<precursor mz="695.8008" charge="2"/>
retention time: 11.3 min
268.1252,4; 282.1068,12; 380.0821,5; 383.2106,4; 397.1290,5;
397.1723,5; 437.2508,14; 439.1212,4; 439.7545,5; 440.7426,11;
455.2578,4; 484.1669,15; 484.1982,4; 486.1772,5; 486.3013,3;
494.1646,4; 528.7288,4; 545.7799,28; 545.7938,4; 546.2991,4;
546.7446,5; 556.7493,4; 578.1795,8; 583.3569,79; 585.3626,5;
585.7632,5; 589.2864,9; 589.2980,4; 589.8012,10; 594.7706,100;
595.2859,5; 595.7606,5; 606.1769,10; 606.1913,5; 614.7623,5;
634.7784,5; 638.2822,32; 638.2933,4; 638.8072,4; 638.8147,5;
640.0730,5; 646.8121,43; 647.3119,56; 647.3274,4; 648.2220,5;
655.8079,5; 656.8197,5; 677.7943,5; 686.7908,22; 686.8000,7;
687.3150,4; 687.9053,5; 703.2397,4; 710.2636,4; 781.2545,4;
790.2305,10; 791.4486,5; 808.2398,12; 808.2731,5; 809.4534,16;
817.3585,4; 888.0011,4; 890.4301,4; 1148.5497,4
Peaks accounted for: 486.3013 y4, 583.3569 y5 +P, 809.4534 y7 +PE, 594.7706 y10++ +PDS(ph), 638.2822 y11++ +S, 808.2398 b7, 791.4486 y7-H2O, 545.7799 y10-H3PO4++, 585.7632 y10-H2O++, 589.2980 y11-H3PO4++, 282.1068 b3-H2O, 397.1290 b4-H2O, 484.1669 b5-H3PO4, 710.2636 b7-H3PO4, 790.2305 b7-H2O, 646.8121 precursor-H3PO4++, 686.7908 precursor-H2O++, 437.2508 internal-PPNK, 606.1769 internal-PDS(ph)PE, 647.3119 precursor-H3PO4++ iso1
Likeliest peptide: DSPDS(ph)PEPPNKK
Posterior probability: 0.85
Lower-ranked matches: none of these (0.15)
Mods: phosphorylation on S5 | Chemical formula: C55H88N15O25P | Explained intensity: 68% | Backbone bonds with an ion: 5 of 11 | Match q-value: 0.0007 | Protein: Integrator complex subunit 13 (INTS13, Q9NVM9) | Measured neutral mass: 1389.587 Da | Stretches of unproven order: P3-S5, P6-E7, P9-K12

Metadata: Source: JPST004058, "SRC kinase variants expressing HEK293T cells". Origin (species): Homo sapiens. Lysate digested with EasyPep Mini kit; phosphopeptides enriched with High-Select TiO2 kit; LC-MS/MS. Conditions of this sample: strain: HEK293T; material: cell lysate; extract: TiO2 phosphopeptide enrichment. The protein sample was treated with trypsin for digestion.